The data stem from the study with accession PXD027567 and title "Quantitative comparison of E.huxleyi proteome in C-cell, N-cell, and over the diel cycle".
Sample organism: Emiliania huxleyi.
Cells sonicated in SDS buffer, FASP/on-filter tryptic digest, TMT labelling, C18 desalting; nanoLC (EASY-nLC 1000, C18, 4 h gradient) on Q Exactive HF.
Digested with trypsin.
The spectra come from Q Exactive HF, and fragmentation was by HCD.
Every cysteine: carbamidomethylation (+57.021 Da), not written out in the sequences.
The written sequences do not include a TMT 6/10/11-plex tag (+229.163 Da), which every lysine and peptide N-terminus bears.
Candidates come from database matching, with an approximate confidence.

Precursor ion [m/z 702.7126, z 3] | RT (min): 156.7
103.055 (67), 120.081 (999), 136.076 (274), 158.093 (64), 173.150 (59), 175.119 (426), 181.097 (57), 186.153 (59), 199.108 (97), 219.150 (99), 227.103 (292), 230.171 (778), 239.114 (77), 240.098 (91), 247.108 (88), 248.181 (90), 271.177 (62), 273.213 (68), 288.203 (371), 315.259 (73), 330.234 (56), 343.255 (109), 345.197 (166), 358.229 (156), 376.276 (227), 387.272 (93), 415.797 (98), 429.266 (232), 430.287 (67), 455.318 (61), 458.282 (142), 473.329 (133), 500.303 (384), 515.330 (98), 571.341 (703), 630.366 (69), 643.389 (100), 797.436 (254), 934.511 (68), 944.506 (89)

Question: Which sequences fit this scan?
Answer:
#1 QAAAPEFVEYQQQVLR, very strong

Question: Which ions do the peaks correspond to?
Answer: y1 175.12, y2 288.20, y3 387.27, y4 515.33, y5 643.39, y7 934.51, b1 358.23, b2 429.27, b3 500.30, b4 571.34, b6 797.44, b7 944.51, y1-NH3 158.09, y2-NH3 271.18, a1 330.23, int(PE-CO) 199.11, int(PE) 227.10, Imm-F 120.08, Imm-Y 136.08, whole tag 230.17

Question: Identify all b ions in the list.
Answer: b1, b2, b3, b4, b6 and b7.